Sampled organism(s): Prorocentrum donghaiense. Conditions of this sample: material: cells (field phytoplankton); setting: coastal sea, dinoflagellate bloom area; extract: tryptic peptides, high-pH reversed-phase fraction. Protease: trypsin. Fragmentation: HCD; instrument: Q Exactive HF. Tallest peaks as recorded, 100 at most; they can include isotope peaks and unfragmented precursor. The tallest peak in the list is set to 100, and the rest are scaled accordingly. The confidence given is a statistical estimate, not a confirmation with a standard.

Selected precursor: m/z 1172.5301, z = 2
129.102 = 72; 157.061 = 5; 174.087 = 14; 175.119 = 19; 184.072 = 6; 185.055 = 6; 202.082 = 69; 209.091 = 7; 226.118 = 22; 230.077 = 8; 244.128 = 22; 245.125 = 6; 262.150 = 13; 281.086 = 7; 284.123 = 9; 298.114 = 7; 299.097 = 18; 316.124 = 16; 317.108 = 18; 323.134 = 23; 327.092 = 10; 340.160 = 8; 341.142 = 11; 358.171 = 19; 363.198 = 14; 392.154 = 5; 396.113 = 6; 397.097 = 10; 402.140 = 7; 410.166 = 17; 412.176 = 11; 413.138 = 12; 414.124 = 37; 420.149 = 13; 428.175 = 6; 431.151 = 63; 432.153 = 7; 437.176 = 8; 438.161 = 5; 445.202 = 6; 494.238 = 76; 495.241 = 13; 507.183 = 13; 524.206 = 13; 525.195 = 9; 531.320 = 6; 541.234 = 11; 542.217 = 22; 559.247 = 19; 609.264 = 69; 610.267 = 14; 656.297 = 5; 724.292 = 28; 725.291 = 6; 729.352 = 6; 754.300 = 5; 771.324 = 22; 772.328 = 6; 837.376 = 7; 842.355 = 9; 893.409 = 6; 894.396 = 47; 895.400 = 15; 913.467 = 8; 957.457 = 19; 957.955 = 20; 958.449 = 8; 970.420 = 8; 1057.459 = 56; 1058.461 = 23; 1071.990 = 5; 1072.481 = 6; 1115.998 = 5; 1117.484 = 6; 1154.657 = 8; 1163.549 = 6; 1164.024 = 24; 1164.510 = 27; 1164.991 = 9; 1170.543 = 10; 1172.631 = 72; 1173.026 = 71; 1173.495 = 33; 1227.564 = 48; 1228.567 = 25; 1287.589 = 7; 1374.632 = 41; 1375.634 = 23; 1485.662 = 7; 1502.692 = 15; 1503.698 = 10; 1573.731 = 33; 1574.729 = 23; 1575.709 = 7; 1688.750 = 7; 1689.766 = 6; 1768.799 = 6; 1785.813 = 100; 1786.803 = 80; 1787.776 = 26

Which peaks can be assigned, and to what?
  175.12 y1
  494.24 y4
  609.26 y5
  724.29 y6
  837.38 y7
  894.40 y8
  1057.46 y9
  1170.54 y10
  1227.56 y11
  1374.63 y12
  1502.69 y13
  1573.73 y14
  1688.75 y15
  1785.81 y16
  893.41 y16^2+
  957.46 y17^2+
  1071.99 y19^2+
  202.08 b2
  316.12 b3
  431.15 b4
  559.25 b5
  656.30 b6
  771.32 b7
  842.36 b8
  970.42 b9
  1117.48 b10
  1287.59 b12
  1485.66 y13-NH3
  184.07 b2-H2O
  185.06 b2-NH3
  298.11 b3-H2O
  299.10 b3-NH3
  413.14 b4-H2O
  414.12 b4-NH3
  541.23 b5-H2O
  542.22 b5-NH3
  754.30 b7-NH3
  174.09 a2
  230.08 int. ND
  244.13 int. DK
  284.12 int. PDA
  317.11 int. SND
  358.17 int. NDK
  445.20 int. SNDK
  432.15 b4 M+1
  495.24 y4 M+1
  610.27 y5 M+1
  725.29 y6 M+1
  772.33 b7 M+1
  895.40 y8 M+1
  957.96 y17^2+ M+1
  958.45 y17^2+ M+2
  1058.46 y9 M+1
  1228.57 y11 M+1
  1375.63 y12 M+1
  1503.70 y13 M+1
  1574.73 y14 M+1
  1689.77 y15 M+1
  1786.80 y16 M+1

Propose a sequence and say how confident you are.
NSNDKPDAQFGIYGIDDM[Oxidation]ATR, high, 99%

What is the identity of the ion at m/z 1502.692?
Identity of m/z 1502.692: y13 - the last 13 residues (QFGIYGIDDMATR), charge 1+.